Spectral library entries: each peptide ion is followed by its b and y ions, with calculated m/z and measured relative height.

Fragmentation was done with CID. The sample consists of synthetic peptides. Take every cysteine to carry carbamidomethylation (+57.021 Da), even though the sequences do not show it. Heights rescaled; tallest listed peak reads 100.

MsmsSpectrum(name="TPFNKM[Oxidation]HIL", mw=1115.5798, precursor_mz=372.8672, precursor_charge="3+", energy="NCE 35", mz_values=[132.10,199.11,245.19,329.19,346.18,386.21,436.71,460.22,493.25,508.27], intensity_values=[3.0,3.0,4.0,3.0,7.0,4.0,11.0,30.0,14.0,100.0], ann=["y_1","b_2","y_2","y_5^2","b_3","y_6^2","b_7^2","b_4","b_8^2","y_8^2"])

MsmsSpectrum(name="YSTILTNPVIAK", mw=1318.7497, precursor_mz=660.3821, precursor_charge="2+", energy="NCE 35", mz_values=[218.15,251.10,331.23,352.15,428.27,430.30,465.23,527.36,535.33,578.32,578.85,641.40,679.37,742.45,793.41,855.53,968.61,989.53,1069.66,1102.61,1156.69,1173.65], intensity_values=[5.0,4.0,6.0,2.0,2.0,1.0,13.0,28.0,13.0,22.0,6.0,38.0,5.0,100.0,7.0,97.0,17.0,5.0,14.0,11.0,2.0,4.0], ann=["y_2","b_2","y_3","b_3","y_8^2","y_4","b_4","y_5","y_10^2","b_5","y_11^2","y_6","b_6","y_7","b_7","y_8","y_9","b_9","y_10","b_10","y_11","b_11"])

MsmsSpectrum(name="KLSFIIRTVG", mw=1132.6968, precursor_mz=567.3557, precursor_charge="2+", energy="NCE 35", mz_values=[242.19,329.22,429.78,432.26,476.29,480.31,503.31,529.84,545.34,589.37,658.42,702.45,805.49,858.56,892.53,959.60,1005.61], intensity_values=[11.0,4.0,5.0,14.0,7.0,9.0,2.0,81.0,49.0,8.0,25.0,6.0,24.0,3.0,100.0,1.0,51.0], ann=["b_2","b_3","b_7^2","y_4","b_4","b_8^2","y_9^2","b_9^2","y_5","b_5","y_6","b_6","y_7","b_7","y_8","b_8","y_9"])

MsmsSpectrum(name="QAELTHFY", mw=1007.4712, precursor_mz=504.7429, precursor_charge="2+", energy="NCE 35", mz_values=[182.08,200.10,284.13,329.15,340.67,405.20,414.21,440.71,442.23,466.21,543.28,567.26,680.34,809.38,827.40], intensity_values=[33.0,4.0,4.0,18.0,3.0,34.0,56.0,3.0,5.0,36.0,1.0,100.0,43.0,16.0,26.0], ann=["y_1","b_2","y_4^2","b_3","b_6^2","y_6^2","b_7^2","y_7^2","b_4","y_3","b_5","y_4","b_6","y_6","b_7"])

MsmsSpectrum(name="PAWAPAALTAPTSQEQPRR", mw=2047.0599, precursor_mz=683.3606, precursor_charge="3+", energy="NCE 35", mz_values=[355.18,426.21,585.30,635.83,665.34,692.37,727.89,763.41,811.93,813.43,847.45,940.49,976.01], intensity_values=[7.0,12.0,2.0,3.0,2.0,2.0,3.0,3.0,100.0,20.0,23.0,43.0,7.0], ann=["b_3","b_4","y_10^2","y_11^2","b_7","y_12^2","y_13^2","y_14^2","y_15^2","y_6","y_16^2","y_17^2","y_18^2"])

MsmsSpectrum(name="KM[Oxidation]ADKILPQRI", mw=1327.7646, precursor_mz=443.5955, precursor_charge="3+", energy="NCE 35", mz_values=[408.74,462.20,513.31,527.32,590.30,600.84,626.40,703.38,739.48,816.46], intensity_values=[44.0,6.0,100.0,5.0,13.0,39.0,22.0,7.0,3.0,3.0], ann=["b_7^2","b_4","y_4","y_9^2","b_5","y_10^2","y_5","b_6","y_6","b_7"])

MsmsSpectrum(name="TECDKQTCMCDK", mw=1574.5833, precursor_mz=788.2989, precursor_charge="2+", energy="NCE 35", mz_values=[231.10,262.14,391.13,407.65,422.17,506.16,535.73,553.21,593.24,634.25,673.25,713.24,715.25,737.78,762.31,814.29,863.36,942.35,1023.39,1070.44,1154.43,1185.47,1314.46,1345.50,1429.49], intensity_values=[2.0,4.0,3.0,2.0,12.0,10.0,10.0,14.0,1.0,6.0,100.0,21.0,6.0,4.0,22.0,37.0,8.0,26.0,8.0,27.0,9.0,15.0,5.0,9.0,14.0], ann=["b_2","y_2","b_3","y_6^2","y_3","b_4","y_8^2","y_4","y_9^2","b_5","y_10^2","y_5","b_11^2","y_11^2","b_6","y_6","b_7","y_7","b_8","y_8","b_9","y_9","b_10","y_10","b_11"])

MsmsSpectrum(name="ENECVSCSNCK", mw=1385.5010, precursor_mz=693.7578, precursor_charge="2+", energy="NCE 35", mz_values=[307.14,334.63,373.14,378.14,421.19,507.69,508.22,533.17,572.22,629.24,632.23,668.25,719.27,755.28,854.35,879.30,966.33,1014.38,1080.37,1143.42,1240.40], intensity_values=[5.0,2.0,4.0,2.0,8.0,2.0,24.0,2.0,6.0,7.0,13.0,30.0,1.0,100.0,15.0,4.0,2.0,12.0,1.0,8.0,2.0], ann=["y_2","y_5^2","b_3","y_6^2","y_3","y_8^2","y_4","b_4","y_9^2","y_10^2","b_5","y_5","b_6","y_6","y_7","b_7","b_8","y_8","b_9","y_9","b_10"])

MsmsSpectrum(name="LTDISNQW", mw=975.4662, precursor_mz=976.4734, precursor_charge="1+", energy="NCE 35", mz_values=[330.17,333.16,443.25,447.20,530.28,534.23,644.33,647.31,762.34,772.38,863.39], intensity_values=[8.0,6.0,12.0,10.0,4.0,21.0,22.0,8.0,11.0,100.0,2.0], ann=["b_3","y_2","b_4","y_3","b_5","y_4","b_6","y_5","y_6","b_7","y_7"])